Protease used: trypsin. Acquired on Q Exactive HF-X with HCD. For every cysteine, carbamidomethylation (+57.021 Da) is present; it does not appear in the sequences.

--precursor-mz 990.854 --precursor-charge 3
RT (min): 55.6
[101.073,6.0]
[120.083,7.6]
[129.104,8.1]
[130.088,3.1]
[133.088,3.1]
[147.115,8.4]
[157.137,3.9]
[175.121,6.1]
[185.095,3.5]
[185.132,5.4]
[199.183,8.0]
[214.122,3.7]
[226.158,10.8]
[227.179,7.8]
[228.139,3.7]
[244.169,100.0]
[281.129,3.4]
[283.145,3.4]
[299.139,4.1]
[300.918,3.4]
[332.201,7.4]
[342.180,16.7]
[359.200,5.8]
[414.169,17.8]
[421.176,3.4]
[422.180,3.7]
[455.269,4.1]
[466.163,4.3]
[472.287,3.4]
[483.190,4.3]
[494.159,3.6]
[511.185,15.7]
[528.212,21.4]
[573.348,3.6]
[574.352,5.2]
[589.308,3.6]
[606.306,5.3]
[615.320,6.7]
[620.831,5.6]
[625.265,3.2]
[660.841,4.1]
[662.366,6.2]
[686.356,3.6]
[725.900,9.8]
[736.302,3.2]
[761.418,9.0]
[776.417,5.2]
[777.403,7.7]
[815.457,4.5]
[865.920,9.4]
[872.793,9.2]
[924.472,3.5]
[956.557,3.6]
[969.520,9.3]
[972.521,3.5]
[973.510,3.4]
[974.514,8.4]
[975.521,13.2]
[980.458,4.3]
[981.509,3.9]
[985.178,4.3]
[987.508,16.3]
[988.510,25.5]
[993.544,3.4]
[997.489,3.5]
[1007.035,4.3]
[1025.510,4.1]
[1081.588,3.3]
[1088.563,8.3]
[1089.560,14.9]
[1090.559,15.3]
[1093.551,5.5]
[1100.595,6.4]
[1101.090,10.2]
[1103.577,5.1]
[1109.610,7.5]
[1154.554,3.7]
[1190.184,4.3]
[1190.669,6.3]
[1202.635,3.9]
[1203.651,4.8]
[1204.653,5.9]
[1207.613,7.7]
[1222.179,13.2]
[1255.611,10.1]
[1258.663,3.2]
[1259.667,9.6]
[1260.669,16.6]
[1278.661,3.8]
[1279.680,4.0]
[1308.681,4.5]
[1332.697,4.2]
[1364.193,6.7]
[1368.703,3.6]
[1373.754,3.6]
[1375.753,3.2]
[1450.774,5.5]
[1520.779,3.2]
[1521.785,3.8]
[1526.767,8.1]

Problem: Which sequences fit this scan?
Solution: PSNDNPQGGILNIEAPIHM[Oxidation]SNVALLDPK (99%)

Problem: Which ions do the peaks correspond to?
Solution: y2 (244.169) | b5 (528.212) | b4 (414.169) | b5-17 (511.185) | y23^2+ (1222.179) | y2-18 (226.158) | y21-17^2+ (1101.090) | y13^2+ (725.900) | parent-64^3+ (969.520) | y14^2+ (761.418) | y1 (147.115) | y1-18 (129.104) | y21^2+ (1109.610) | b26^2+ (1364.193) | Q immonium (101.073) | y3 (359.200) | y11^2+ (620.831) | b11 (1093.551) | b10 (980.458) | parent-17^3+ (985.178) | b3 (299.139) | GGI internal (228.139) | y9 (956.557) | b2 (185.095) | b3-18 (281.129) | y4 (472.287) | PQG internal (283.145) | b6 (625.265) | b7-17 (736.302) | y1-17 (130.088)

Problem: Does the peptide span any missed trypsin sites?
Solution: No missed cleavages.